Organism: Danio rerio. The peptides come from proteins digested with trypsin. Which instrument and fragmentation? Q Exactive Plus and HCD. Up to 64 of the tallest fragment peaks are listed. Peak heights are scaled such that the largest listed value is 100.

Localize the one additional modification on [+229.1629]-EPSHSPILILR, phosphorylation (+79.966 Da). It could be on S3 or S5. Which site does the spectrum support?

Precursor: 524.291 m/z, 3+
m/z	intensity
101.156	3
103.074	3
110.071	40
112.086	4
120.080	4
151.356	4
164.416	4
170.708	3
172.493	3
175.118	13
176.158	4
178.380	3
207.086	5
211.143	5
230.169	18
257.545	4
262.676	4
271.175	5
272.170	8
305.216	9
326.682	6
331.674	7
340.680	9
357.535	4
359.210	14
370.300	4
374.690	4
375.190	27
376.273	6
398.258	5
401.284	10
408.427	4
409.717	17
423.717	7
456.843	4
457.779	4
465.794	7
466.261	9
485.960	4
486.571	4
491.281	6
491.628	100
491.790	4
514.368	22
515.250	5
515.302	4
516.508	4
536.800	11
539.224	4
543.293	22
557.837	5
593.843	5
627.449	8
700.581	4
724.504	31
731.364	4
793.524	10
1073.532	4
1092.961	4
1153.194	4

The site is S5, that is, [+229.1629]-EPSHS[+79.9663]PILILR. ion(s): b4 2+ at 340.680 and b3 at 543.293 | fits: S5 | does not fit: S3.

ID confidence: confident
Assigned peaks:
mz,ion
175.12,y1
401.28,y3
514.37,y4
627.45,y5
724.50,y6
359.21,b1
543.29,b3
340.68,b4 2+
271.18,y2-NH3
793.52,y7-H3PO4
465.79,y8-H3PO4 2+
557.84,y10-H3PO4 2+
331.67,b4-H2O 2+
375.19,b5-H3PO4 2+
423.72,b6-H3PO4 2+
536.80,b8-H3PO4 2+
515.30,a3
491.63,precursor-H3PO4 3+
211.14,internal PI
110.07,imm. H
112.09,imm. R-NH3
230.17,cleaved tag